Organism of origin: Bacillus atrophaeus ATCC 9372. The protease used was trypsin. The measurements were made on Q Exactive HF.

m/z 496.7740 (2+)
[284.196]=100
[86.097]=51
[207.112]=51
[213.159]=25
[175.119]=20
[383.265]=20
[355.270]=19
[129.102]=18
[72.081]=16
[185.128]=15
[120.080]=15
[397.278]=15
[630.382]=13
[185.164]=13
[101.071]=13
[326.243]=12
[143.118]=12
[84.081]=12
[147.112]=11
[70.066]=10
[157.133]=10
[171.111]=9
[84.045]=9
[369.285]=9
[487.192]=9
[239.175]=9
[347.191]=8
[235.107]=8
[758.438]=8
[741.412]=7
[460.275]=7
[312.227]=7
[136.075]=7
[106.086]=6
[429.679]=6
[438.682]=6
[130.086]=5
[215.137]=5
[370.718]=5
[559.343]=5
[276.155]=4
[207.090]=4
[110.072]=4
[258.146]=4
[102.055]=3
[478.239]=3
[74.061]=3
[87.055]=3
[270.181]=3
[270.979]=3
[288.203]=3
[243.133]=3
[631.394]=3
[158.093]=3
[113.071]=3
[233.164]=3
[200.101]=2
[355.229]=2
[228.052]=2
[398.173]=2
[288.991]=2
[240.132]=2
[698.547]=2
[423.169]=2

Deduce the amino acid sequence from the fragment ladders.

Precursor m/z 496.7740, charge 2+, neutral mass 991.533 Da.

y ions in order from the C-terminus, measured from water plus a proton (19.018):
y1 147.112: +128.094 = K
y2 276.155: +129.043 = E
y3 347.191: +71.036 = A
y4 460.275: +113.084 = L/I
y5 559.343: +99.068 = V
y6 630.382: +71.039 = A
y7 758.438: +128.056 = Q
From the end of the y ladder to the whole peptide (MH+): 234.10 = a mass that would fit A + Y, or F + S, or H + P

These steps get as far as [gap 234.10]QAVLAEK, leaving the gaps open. Leu and Ile weigh the same, so both are written L.

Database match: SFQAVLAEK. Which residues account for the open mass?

- SF: calculated 234.100, observed 234.10
Its calculated mass is 991.534 Da, and the precursor gives 991.533.

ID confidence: 99%
Peak labels: 72.08: immonium V, 84.05: immonium E-18, 84.08: immonium K-17, 86.10: immonium L/I, 101.07: immonium Q, 102.06: immonium E, 120.08: immonium F, 129.10: y1-18, 130.09: y1-17, 147.11: y1, 207.11: a2, 235.11: b2, 258.15: y2-18, 276.16: y2, 284.20: int(AVL), 347.19: y3, 370.72: y7-18^2, 460.28: y4, 559.34: y5, 630.38: y6, 741.41: y7-17, 758.44: y7